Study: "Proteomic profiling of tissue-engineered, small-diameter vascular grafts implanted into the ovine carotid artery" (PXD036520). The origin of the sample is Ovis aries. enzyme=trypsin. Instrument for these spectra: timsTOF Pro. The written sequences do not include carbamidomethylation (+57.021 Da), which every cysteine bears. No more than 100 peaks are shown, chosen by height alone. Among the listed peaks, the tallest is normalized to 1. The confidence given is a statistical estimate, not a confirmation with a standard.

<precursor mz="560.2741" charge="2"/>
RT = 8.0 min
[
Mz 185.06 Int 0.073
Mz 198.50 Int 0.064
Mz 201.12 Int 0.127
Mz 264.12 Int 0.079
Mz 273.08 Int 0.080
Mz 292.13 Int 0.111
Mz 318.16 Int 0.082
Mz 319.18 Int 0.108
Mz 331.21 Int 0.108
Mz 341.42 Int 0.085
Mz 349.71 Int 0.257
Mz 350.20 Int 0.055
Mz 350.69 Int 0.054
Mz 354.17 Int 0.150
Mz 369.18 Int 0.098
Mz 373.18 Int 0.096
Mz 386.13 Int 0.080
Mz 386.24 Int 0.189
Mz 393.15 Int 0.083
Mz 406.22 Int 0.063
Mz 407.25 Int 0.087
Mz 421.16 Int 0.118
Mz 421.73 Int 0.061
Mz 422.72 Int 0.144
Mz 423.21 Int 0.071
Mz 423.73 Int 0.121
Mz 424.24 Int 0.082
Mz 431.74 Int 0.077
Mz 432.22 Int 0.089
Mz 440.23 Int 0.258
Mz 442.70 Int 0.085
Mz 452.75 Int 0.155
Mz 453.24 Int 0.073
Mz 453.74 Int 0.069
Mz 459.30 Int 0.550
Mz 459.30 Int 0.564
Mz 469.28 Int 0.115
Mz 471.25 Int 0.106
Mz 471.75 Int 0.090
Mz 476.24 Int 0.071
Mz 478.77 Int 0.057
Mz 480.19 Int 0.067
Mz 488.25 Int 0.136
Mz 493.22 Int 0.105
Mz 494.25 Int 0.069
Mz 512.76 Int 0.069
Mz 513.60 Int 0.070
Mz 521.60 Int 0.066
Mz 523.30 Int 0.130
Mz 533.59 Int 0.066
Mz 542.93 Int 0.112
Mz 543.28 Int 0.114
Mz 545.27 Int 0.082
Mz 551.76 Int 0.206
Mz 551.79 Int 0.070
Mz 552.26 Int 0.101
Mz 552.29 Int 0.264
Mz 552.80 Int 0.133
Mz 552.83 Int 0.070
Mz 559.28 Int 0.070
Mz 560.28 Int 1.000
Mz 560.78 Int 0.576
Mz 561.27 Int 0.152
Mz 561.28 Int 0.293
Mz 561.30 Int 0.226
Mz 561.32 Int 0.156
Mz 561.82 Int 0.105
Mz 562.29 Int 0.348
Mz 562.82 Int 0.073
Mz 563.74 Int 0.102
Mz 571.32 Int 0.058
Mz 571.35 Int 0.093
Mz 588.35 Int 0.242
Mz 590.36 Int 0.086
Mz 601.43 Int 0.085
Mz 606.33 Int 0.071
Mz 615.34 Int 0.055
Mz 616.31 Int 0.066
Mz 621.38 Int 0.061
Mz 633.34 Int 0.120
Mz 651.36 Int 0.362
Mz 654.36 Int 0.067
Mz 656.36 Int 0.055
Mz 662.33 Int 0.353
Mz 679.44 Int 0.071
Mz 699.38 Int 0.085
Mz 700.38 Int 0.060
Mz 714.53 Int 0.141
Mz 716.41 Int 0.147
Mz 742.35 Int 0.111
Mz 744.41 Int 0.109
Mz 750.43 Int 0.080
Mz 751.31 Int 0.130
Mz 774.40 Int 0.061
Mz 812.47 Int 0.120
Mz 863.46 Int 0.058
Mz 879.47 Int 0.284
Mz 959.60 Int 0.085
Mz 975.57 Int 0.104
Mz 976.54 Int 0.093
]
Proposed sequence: (pyro)-QEYQEKGVR
Certainty: 99%
Modifications: cyclisation to pyroglutamate on the N-terminus | Chemical formula: C48H74N14O17 | Precursor mass error: -1.8 ppm | Bond coverage: 5 of 8 | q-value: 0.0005 | From protein: Actin related protein 2 (ACTR2, A0AC11AL11) | Protein positions: 388-396 | Species: Ovis aries | Residues the ladder does not order: Q1-E2, G7-R9
Peak identities:
m/z 331.21: y3 +GVR
m/z 459.30: y4 +K
m/z 588.35: y5 +E
m/z 716.41: y6 +Q
m/z 879.47: y7 +Y
m/z 440.23: y7^2+
m/z 571.32: y5-17
m/z 699.38: y6-17
m/z 349.71: y6-18^2+
m/z 350.20: y6-17^2+
m/z 386.13: b3-18
m/z 551.76: precursor-17^2+
m/z 560.28: precursor^2+
m/z 552.26: precursor-17^2+ 13C
m/z 560.78: precursor^2+ 13C
m/z 561.28: precursor^2+ 13C2
m/z 700.38: y6-17 13C